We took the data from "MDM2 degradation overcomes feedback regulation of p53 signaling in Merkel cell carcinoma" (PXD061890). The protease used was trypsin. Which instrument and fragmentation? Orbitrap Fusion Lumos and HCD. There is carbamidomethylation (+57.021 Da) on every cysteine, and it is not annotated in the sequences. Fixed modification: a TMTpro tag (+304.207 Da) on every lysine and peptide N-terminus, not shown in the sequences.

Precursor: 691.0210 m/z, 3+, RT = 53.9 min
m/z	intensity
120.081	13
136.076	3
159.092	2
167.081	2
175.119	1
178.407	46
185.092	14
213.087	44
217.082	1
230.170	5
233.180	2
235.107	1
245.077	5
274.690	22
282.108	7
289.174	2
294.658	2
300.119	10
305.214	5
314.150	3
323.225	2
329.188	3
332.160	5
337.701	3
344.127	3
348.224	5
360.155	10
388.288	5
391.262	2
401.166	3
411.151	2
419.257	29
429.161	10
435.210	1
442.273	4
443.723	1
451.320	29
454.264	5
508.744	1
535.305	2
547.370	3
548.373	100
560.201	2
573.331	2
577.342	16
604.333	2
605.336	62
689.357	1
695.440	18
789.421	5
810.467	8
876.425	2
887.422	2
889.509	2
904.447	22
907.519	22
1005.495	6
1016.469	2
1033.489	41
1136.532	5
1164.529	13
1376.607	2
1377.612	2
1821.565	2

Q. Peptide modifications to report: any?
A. Modifications to report: none.

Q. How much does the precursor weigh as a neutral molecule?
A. Take the m/z, subtract 1.00728, multiply what remains by 3, and you get 2070.041 Da.

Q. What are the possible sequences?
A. NWPSDEMPDFPK 99%

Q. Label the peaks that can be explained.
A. 548.373 y2, 605.336 b2, 213.087 internal PD, 1033.489 b6, 451.320 y1, 419.257 b1, 907.519 y5, 274.690 y2(2+), 904.447 b5, 695.440 y3, 577.342 a2, 185.092 internal PS, 120.081 immonium F, 1164.529 b7, 360.155 internal PDF, 429.161 internal PSDE, 300.119 internal PSD, 810.467 y4, 282.108 internal PSD-H2O, 1005.495 a6, 305.214 tag ion, 348.224 y3(2+), 245.077 internal DE, 789.421 b4, 454.264 y5(2+), 1136.532 a7, 344.127 internal MPD, 889.509 y5-H2O, 167.081 internal PS-H2O, 1377.612 b9 13C, 159.092 immonium W, 391.262 a1, 887.422 b5-NH3, 560.201 internal PSDEM, 1016.469 b6-NH3, 1376.607 b9, 217.082 internal DE-CO